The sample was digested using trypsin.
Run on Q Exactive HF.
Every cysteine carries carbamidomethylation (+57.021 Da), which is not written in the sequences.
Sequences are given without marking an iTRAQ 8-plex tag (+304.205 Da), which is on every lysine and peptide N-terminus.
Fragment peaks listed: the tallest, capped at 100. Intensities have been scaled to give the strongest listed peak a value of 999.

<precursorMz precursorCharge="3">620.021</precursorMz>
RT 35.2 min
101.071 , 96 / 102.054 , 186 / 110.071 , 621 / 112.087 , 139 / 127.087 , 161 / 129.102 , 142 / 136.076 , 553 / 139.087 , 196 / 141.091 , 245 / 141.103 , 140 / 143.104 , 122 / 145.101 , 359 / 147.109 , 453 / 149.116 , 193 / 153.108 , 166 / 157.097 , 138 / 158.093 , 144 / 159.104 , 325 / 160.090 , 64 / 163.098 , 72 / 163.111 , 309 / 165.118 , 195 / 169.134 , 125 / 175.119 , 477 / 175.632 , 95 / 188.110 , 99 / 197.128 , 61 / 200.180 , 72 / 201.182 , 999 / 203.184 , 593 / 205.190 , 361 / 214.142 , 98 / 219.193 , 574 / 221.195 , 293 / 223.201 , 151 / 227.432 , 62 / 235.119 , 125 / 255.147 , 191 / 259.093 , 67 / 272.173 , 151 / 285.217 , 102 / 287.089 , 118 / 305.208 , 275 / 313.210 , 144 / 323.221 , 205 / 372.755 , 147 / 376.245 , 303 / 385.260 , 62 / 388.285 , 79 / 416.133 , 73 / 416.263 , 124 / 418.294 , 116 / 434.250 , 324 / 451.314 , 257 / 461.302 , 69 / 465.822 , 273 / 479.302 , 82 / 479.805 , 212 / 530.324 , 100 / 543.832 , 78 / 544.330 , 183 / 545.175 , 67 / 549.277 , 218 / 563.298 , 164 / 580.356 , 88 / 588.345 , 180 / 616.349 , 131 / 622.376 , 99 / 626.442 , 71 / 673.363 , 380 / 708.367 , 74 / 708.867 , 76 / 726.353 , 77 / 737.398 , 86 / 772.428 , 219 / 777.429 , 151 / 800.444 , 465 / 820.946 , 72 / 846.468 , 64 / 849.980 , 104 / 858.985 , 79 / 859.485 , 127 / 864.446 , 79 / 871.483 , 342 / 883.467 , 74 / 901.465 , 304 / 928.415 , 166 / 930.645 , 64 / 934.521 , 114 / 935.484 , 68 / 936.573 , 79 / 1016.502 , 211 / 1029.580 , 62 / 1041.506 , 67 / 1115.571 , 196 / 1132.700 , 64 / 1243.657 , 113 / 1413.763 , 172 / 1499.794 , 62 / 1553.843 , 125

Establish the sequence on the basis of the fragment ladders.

A precursor at m/z 620.021 with charge 3+ means a neutral mass of 1857.041 Da.

y-ion series, C-terminus onward, starting at 19.018 (water plus a proton):
y1 175.119: +156.101 = R
y2 272.173: +97.054 = P
y3 385.260: +113.087 = L/I
y5 930.645: +545.385 = a gap consistent with K(+304.21) + L/I
y7 1132.700: +202.055 = a gap consistent with D + S
The whole peptide (MH+) lies 725.35 above the last y ion, matching an unresolved gap

b ladder (N-terminus first), start = proton (1.007):
b1 434.250: +433.243 = E with the terminal +304.21
b2 563.298: +129.048 = E
b3 726.353: +163.055 = Y
b5 928.415: +202.062 = a gap consistent with A + M, or D + S
b6 1041.506: +113.091 = L/I

b 1041.506 plus y 385.260 differs from the neutral mass plus two protons by 432.29 = K(+304.21)

The steps fix EEY<202.062>LKLPR, where a mass stands for residues that they leave open. Mass does not tell L from I, so L stands for either.

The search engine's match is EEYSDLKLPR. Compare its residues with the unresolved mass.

- SD: calculated 202.059, observed 202.062
The peptide's calculated mass is 1857.046 Da.

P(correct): 99%
Assignments: Y immonium = 136.08, y1 = 175.12, b1 = 434.25, y5++ = 465.82, y2-NH3 = 255.15, E immonium = 102.05, b5 = 928.42, b2 = 563.30, y2 = 272.17, y1-NH3 = 158.09, R-NH3 immonium = 112.09, b7++ = 737.40, b3 = 726.35, b6 = 1041.51, y5 = 930.65, y7 = 1132.70, y3 = 385.26